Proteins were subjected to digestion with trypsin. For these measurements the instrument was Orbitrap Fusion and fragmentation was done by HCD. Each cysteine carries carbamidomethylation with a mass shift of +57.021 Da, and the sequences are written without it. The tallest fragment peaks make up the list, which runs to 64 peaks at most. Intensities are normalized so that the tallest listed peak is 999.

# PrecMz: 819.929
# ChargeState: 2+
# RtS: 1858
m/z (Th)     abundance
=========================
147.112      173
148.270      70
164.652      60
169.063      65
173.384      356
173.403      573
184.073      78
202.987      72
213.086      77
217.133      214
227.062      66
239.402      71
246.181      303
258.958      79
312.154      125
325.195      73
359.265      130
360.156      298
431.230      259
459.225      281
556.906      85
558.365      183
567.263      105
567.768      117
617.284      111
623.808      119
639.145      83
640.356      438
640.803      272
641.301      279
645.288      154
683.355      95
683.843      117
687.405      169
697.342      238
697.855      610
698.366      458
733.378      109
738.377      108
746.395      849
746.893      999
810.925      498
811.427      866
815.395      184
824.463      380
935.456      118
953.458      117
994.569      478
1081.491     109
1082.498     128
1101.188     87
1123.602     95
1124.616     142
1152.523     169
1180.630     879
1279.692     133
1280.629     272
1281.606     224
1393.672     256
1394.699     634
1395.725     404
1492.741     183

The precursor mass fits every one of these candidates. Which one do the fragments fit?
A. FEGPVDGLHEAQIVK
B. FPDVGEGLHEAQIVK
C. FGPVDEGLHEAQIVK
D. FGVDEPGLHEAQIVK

B

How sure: confident, 99%
Fragment ions: {"y_1": 147.11, "internal-PD": 213.09, "a_2": 217.13, "y_2": 246.18, "internal-PDV": 312.15, "y_3": 359.27, "b_3": 360.16, "a_4": 431.23, "b_4": 459.23, "y_5": 558.37, "b_11-H2O²⁺": 567.77, "y_12²⁺": 640.36, "b_12²⁺": 640.80, "b_12²⁺ 13C": 641.30, "b_6": 645.29, "y_6": 687.41, "b_13²⁺": 697.34, "y_14²⁺": 746.40, "y_14²⁺ 13C": 746.89, "parent-H2O²⁺": 810.93, "parent-NH3²⁺": 811.43, "b_8": 815.40, "y_7": 824.46, "y_9": 994.57, "b_10": 1081.49, "b_10 13C": 1082.50, "y_10": 1123.60, "b_11": 1152.52, "y_11": 1180.63, "y_12": 1279.69, "b_13": 1393.67, "b_14": 1492.74}